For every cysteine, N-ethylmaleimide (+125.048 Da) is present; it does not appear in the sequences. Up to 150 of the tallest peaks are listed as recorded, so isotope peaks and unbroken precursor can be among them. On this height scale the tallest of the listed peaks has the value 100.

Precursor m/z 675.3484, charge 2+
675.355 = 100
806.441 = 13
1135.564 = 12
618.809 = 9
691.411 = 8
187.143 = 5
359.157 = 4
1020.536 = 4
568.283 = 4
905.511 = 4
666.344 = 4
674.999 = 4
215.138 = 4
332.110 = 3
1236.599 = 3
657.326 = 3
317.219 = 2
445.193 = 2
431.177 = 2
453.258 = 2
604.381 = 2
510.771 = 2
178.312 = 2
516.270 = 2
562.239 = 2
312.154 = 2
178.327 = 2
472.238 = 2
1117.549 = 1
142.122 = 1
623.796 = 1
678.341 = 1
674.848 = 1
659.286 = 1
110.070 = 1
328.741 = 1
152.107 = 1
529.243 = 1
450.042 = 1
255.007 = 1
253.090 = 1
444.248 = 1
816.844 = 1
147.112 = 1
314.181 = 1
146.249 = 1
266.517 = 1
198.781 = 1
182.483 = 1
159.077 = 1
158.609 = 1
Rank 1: LTDDVDSSTLRK
Chance of being right: 99%
Modifications: none
Elemental formula: C55H96N16O23
Calculated mass: 1348.6834 Da
Backbone bonds with an ion: 8 of 11
Observed mass: 1348.682 Da
Order not fixed by the main ion series: S8-R11
Interpreted peaks:
147.11  y1
604.38  y5
691.41  y6
806.44  y7
905.51  y8
453.26  y8²⁺
1020.54  y9
510.77  y9²⁺
1135.56  y10
568.28  y10²⁺
1236.60  y11
618.81  y11²⁺
215.14  b2
445.19  b4
659.29  b6
444.25  y8-H2O²⁺
1117.55  y10-H2O
312.15  b3-H2O
187.14  a2
666.34  parent-H2O²⁺
675.36  parent²⁺
332.11  TDD internal
431.18  TDDV internal

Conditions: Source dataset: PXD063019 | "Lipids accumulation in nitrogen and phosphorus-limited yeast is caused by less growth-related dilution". The study covers Yarrowia lipolytica and Rhodotorula toruloides. Sample conditions: strain: IFO0880; material: cells; method: label-free data-dependent acquisition, Orbitrap Fusion Lumos. Protein digestion was performed with trypsin. Ion dissociation was performed by HCD.